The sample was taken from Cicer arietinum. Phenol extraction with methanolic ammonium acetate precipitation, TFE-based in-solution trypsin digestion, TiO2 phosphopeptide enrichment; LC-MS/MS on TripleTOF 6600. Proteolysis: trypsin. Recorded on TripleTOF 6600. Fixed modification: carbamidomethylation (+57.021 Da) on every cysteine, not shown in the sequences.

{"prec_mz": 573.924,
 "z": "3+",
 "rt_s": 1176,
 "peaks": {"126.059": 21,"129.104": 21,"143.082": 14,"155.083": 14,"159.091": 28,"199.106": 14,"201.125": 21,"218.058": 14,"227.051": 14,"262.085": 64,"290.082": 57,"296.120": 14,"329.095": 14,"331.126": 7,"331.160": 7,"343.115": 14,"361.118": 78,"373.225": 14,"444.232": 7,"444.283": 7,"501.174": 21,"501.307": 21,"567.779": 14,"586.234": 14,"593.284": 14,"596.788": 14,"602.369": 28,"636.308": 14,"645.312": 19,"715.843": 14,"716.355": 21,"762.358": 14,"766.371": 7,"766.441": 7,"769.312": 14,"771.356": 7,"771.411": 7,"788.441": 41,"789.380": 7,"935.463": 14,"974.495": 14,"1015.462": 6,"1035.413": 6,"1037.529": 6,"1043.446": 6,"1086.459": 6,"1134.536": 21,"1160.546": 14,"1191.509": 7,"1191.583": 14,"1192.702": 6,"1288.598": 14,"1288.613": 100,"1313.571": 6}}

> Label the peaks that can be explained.
501.307 y4 | 602.369 y5 +T | 788.441 y6 +W | 974.495 y8 +GE | 1134.536 y9 +C | 567.779 y9++ | 1288.613 y11 +PG | 715.843 y13++ +AA | 290.082 b2 +CE | 361.118 b3 +A | 586.234 b6 +APG | 129.104 y1-H2O | 771.411 y6-NH3 | 636.308 y11-NH3++ | 771.356 y14-H2O++ | 262.085 a2 | 143.082 int. AA | 155.083 int. PG | 199.106 int. PT | 218.058 int. GC | 501.174 int. PGCGE | 159.091 W immonium

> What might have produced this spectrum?
CEAAPGCGEWTRPTK (99%)

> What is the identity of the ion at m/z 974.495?
The identity of the m/z 974.495 peak is y8: the last 8 residues (GEWTRPTK), charge 1+.